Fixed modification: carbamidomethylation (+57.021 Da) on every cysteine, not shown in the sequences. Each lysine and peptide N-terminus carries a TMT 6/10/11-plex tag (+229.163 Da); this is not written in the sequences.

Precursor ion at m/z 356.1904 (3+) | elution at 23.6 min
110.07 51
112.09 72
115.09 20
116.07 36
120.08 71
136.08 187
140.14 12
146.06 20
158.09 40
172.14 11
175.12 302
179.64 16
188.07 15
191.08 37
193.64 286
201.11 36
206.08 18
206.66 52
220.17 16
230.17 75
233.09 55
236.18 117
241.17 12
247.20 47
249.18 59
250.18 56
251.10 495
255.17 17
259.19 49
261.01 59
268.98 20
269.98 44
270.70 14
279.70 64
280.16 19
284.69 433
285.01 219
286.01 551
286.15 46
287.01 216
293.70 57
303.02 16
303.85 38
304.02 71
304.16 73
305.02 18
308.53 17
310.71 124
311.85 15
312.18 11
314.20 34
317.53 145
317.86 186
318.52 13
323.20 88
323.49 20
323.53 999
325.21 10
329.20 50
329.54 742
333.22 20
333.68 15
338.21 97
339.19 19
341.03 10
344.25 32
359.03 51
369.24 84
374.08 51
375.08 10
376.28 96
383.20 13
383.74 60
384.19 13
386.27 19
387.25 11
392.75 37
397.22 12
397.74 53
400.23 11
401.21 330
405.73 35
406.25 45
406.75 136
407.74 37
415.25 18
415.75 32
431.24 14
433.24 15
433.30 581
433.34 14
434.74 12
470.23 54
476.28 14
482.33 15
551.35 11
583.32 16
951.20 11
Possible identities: {"GVLS[Phospho]PER": "leaning", "GVIS[Phospho]PER": "doubtful"}
These differ only by I and L, which have the same mass.
Measured neutral mass: 1065.549 Da
Marked peaks under the best match: 112.09 imm. R-NH3, 158.09 y1-NH3, 175.12 y1, 201.11 y3(2+), 230.17 intact tag, 286.15 y2-H2O, 304.16 y2, 323.53 p-H3PO4(3+), 383.20 y3-H2O, 384.19 y3-NH3, 401.21 y3, 470.23 y4-H3PO4, 583.32 y5-H3PO4

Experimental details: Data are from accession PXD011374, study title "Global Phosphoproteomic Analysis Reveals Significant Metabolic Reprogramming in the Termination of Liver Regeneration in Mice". The specimen is from Mus musculus. Sample conditions: material: liver; extract: phosphopeptides (IMAC enrichment). Proteolysis: trypsin. Data were collected with HCD fragmentation on Q Exactive Plus.